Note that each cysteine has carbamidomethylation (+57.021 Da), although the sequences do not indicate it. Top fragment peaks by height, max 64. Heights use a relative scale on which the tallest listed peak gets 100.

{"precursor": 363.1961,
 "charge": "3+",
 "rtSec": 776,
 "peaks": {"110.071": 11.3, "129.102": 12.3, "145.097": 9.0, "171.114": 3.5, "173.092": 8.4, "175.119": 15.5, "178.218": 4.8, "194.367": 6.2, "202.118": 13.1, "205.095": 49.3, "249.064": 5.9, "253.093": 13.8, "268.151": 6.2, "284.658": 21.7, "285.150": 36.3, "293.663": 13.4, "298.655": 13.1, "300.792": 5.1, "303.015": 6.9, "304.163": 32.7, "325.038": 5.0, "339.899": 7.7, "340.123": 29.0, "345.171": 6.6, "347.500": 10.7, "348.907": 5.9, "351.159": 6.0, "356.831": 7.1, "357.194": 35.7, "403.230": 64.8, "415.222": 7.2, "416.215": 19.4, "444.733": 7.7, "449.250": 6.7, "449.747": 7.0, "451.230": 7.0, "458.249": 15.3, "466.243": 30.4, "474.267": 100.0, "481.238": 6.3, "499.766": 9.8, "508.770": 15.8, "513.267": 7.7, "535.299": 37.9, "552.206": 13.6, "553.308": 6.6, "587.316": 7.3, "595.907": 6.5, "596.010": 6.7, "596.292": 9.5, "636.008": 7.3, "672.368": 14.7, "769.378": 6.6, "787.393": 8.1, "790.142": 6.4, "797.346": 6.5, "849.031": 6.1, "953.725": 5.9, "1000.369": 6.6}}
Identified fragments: 145.097 a2 | 171.114 int(AV) | 173.092 b2 | 175.119 y1 | 202.118 y3 2+ | 298.655 b6-H2O 2+ | 304.163 y2 | 357.194 precursor-H2O 3+ | 403.230 y3 | 416.215 b4 | 458.249 y8 2+ | 474.267 y4 | 499.766 y9-H2O 2+ | 508.770 y9 2+ | 513.267 b5 | 672.368 y6 | 769.378 y7-H2O | 787.393 y7
First choice: ATKDPTAVER
Posterior probability: 99%
Alternatives: n/a
Elemental formula: C45H78N14O17; Calculated mass: 1086.5669 Da; Share of listed intensity explained: 46%; Residues the ladder does not order: none

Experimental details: Sample conditions: run type: standard. Fragmentation = HCD. Material: synthetic peptides.